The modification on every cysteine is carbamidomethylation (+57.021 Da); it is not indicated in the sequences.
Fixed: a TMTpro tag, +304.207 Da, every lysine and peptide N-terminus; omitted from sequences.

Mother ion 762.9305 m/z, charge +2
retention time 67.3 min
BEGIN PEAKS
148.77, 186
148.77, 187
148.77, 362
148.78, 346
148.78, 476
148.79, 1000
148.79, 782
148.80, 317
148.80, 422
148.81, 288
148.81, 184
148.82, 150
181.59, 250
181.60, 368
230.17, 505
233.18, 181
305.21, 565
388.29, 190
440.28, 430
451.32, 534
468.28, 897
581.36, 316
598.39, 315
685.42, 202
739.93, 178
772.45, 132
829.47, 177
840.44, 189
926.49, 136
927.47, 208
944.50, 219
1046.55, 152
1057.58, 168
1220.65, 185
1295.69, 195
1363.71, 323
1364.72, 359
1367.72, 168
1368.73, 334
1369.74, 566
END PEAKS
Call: YIS[Formyl]GSSFK
Confidence in the match: fairly confident
Modifications: formylation on S3 | Monoisotopic mass: 1523.8481 Da | Share of listed intensity explained: 34% | Backbone bonds with an ion: 7 of 7 | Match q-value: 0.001 | Stretches of unproven order: none
Fragment ions: intact tag at 305.21 | a1 at 440.28 | y1 at 451.32 | b1 at 468.28 | b2 at 581.36 | y2 at 598.39 | y3 at 685.42 | y4 at 772.45 | y5 at 829.47 | b5 at 840.44 | y6-H2O at 926.49 | b6 at 927.47 | y6 at 944.50 | y7 at 1057.58

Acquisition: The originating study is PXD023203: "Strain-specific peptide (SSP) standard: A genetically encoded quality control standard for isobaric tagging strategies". Derived from Mus musculus. Sample conditions: material: liver; mixed channels: liver from 8 mouse strains (129S1/SvImJ, A/J, C57BL/6J, CAST/EiJ, NOD/ShiLtJ, NZO/HlLtJ, PWK/PhJ, WSB/EiJ). Digested with trypsin. The instrument was Orbitrap Eclipse, and the fragmentation method was HCD.